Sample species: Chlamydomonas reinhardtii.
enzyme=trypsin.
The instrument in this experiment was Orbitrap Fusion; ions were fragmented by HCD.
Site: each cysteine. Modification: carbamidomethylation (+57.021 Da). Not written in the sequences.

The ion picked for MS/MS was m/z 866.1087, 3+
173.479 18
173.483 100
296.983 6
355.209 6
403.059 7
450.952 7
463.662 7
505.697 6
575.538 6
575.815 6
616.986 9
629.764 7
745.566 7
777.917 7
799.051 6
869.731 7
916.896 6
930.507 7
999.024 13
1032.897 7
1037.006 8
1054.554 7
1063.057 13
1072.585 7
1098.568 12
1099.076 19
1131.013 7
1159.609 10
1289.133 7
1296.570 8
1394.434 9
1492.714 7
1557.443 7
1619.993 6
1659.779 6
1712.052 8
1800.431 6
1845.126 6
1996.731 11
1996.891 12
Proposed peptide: AGGSGAAGATGAAAAGPGALTQEAYVIAHK, probability 60%; or something else, probability 40%
Fragment ions:
355.209: y3
777.917: y15++
930.507: y8
999.024: y21++
1063.057: y23++
1098.568: y24++
1099.076: y24++ isotope
1159.609: y10